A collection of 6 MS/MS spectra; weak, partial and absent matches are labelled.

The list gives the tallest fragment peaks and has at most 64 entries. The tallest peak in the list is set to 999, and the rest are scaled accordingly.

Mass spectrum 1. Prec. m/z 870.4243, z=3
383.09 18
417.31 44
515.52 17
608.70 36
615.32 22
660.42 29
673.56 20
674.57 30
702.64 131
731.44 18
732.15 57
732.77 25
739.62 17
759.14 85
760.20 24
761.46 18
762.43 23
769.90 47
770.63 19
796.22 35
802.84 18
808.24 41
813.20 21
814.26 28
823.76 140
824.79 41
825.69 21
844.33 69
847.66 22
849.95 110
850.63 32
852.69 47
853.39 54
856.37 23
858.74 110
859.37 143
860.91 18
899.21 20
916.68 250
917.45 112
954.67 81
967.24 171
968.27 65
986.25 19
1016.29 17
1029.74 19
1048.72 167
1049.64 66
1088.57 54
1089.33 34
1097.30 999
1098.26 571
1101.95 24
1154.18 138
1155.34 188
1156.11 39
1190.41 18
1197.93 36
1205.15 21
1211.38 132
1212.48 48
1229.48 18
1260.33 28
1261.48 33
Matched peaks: 417.31 b4; 702.64 y13^2; 759.14 y14^2; 823.76 y15^2; 916.68 y16^2 or y8; 967.24 y17^2; 1048.72 y18^2; 1097.30 y19^2; 1154.18 y20^2; 1211.38 y21^2
Match: TSNNPYTWEIGMGELKDIANVEK
Estimated probability: 99%
Chemical formula: C114H177N29O39S
Residues the ladder does not order: T1-S2, T7-W8, G11-K23

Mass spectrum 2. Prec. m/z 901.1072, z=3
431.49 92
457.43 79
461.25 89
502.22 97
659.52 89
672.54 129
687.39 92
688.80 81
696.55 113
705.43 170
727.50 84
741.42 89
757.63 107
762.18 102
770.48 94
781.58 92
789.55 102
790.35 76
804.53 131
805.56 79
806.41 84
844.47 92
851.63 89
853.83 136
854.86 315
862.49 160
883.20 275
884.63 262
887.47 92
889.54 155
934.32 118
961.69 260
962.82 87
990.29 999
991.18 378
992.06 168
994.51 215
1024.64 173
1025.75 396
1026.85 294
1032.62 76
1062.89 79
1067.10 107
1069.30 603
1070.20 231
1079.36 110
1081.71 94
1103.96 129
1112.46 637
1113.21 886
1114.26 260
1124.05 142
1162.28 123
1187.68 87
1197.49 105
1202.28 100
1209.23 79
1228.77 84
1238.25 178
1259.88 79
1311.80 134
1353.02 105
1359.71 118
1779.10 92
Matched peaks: 431.49 y4; 696.55 y7; 705.43 b8-H2O; 854.86 y17^2; 961.69 y19^2; 990.29 y20^2; 994.51 b11; 1025.75 y21^2; 1069.30 y22^2; 1112.46 y23^2; 1162.28 y24^2
Match: SGFSVSSAGDVNGDGLDDLIVGAHNIGK
Estimated probability: 90%
Chemical formula: C114H181N33O43
Residues the ladder does not order: S1-S4, D10-V11, N12-V21, G22-H24, N25-K28

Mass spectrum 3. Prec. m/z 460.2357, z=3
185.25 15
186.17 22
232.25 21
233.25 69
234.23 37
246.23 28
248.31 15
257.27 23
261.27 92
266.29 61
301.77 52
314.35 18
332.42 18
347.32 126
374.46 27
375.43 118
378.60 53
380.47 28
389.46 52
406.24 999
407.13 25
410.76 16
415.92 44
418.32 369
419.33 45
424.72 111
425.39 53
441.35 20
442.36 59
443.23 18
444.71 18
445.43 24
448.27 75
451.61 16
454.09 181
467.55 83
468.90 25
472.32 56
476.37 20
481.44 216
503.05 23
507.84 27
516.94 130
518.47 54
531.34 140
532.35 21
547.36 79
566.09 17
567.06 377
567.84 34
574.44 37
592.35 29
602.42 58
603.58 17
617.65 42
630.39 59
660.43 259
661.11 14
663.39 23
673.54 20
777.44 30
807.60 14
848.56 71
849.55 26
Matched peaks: 186.17 b2; 232.25 y2; 301.77 y6^2; 347.32 y3; 375.43 y7^2; 389.46 b7^2; 418.32 y4; 419.33 y4 M+1; 424.72 b8^2; 481.44 b9^2; 516.94 b10^2; 531.34 y5; 532.35 y5 M+1; 574.44 b11^2; 602.42 y6; 603.58 y6 M+1; 630.39 b6; 777.44 b7; 848.56 b8; 849.55 b8 M+1
Match: GKDDTLFAIADGR
Estimated probability: 99%
Chemical formula: C59H95N17O21
Residues the ladder does not order: G1-K2, D3-L6, G12-R13

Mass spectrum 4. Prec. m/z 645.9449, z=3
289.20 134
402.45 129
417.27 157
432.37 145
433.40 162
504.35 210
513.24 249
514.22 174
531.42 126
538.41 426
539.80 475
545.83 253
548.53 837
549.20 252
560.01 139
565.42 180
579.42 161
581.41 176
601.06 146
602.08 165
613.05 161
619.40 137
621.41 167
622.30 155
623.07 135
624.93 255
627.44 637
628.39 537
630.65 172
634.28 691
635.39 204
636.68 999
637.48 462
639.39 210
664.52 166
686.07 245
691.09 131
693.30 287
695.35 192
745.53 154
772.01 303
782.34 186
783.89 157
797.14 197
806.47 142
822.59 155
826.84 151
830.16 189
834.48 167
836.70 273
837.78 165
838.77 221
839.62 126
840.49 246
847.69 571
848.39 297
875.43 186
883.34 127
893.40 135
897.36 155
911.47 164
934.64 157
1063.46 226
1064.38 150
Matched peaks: 289.20 y2; 417.27 y3; 513.24 y8^2; 548.53 y4 or y9^2; 621.41 b11^2; 693.30 b6; 695.35 y5; 782.34 y6; 797.14 y13^2; 840.49 b7; 847.69 y14^2; 897.36 y7; 911.47 b8
Match: LETSDFFAQDSM[Oxidation]MQNR
Estimated probability: 80%
Alternatives: LETSDFFAQDSMM[Oxidation]QNR (confidence 15%)
The doubt is over which residue is modified.

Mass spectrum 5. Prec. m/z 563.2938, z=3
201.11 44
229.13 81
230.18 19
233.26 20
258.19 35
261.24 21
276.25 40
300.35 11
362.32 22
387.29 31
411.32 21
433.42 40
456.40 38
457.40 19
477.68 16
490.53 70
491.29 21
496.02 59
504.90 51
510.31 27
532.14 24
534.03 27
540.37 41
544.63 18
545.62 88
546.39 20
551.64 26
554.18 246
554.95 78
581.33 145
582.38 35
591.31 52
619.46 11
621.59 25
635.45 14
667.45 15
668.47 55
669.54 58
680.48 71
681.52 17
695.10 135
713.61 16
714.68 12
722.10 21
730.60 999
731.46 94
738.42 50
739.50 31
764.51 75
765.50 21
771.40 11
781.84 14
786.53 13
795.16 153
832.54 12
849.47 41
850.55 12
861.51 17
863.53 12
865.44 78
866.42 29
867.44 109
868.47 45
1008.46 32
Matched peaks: 201.11 a2; 229.13 b2; 411.32 y3; 504.90 b9^2; 510.31 y4; 545.62 b10-H2O^2; 554.18 b10^2; 581.33 y5; 582.38 y5 M+1; 621.59 y11^2; 680.48 y6; 681.52 y6 M+1; 695.10 y12^2; 730.60 y13^2; 795.16 y14^2; 1008.46 b9
Match: VEAFKDGNFVAVYTK
Estimated probability: 99%
Chemical formula: C79H118N18O23
Residues the ladder does not order: K5-F9, Y13-K15

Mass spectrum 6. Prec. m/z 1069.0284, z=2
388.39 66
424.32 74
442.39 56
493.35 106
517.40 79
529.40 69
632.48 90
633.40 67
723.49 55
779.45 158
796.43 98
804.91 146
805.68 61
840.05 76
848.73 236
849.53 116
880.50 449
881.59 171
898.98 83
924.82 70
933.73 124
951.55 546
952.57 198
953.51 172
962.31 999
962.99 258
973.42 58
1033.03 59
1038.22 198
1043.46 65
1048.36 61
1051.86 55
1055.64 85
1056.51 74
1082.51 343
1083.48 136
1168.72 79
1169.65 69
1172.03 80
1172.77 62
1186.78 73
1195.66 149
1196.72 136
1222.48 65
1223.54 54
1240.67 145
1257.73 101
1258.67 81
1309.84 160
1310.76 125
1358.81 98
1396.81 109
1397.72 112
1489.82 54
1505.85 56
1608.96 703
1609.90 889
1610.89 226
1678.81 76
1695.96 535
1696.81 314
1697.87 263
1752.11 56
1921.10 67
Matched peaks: 388.39 y4; 424.32 b5-H2O; 442.39 b5; 517.40 y5; 529.40 b6; 632.48 y6; 723.49 b8-H2O; 779.45 y7; 804.91 y15^2; 848.73 y16^2; 880.50 y8; 881.59 y8 M+1; 933.73 y18^2; 951.55 y9; 952.57 y9 M+1; 962.31 y19^2; 1055.64 b11; 1082.51 y10; 1083.48 y10 M+1; 1168.72 b12-H2O; 1186.78 b12; 1195.66 y11; 1196.72 y11 M+1; 1240.67 b13-NH3; 1257.73 b13; 1258.67 b13 M+1; 1309.84 y12; 1310.76 y12 M+1; 1358.81 b14; 1396.81 y13; 1397.72 y13 M+1; 1505.85 b15; 1608.96 y15; 1678.81 y16-NH3; 1695.96 y16; 1696.81 y16 M+1
Match: TIGGISPDSNLMATFDEGIAK
Estimated probability: 99%
Chemical formula: C92H149N23O33S
Residues the ladder does not order: T1-I2, G4-I5, P7-D8, G18-K21

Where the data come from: Organisms in this study: Bathymodiolus thermophilus and Bathymodiolus azoricus. The sample: material: gill tissue. enzyme=trypsin. Expect fragment mass errors of up to 0.5 m/z.